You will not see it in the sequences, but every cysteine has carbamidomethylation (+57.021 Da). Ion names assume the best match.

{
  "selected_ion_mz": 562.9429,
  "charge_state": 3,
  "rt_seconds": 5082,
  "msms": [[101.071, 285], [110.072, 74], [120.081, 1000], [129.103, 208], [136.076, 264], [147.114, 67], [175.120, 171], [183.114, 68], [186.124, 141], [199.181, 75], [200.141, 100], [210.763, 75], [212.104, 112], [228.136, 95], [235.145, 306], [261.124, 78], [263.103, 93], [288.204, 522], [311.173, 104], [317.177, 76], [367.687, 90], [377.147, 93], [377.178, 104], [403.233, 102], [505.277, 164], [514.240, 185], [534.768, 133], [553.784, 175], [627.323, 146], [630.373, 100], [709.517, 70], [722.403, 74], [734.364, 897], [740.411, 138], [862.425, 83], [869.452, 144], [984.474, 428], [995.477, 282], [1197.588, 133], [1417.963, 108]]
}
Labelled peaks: 175.120 [y1 +R], 377.178 [y3 +SD], 514.240 [y4 +H], 627.323 [y5 +L], 740.411 [y6 +I], 869.452 [y7 +E], 984.474 [y8 +D], 1197.588 [y10 +NV], 263.103 [b2 +FD], 377.147 [b3 +N], 722.403 [y6-H2O], 110.072 [imm H], 120.081 [imm F]
Best hit: FDNINVDEILHSDR
Match probability: 99%
PTMs: none
Formula: C72H111N21O26
Calculated monoisotopic mass: 1685.8009 Da
Mass error: +3.5 ppm
Measured neutral mass: 1685.807 Da
Residues whose order the peaks leave open: F1-D2, N5-V6, S12-D13

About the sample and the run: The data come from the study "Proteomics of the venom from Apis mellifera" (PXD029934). organism=Apis mellifera. Sample details: material: crude venom. Proteolysis: trypsin. Note that the instrument was Q Exactive HF-X.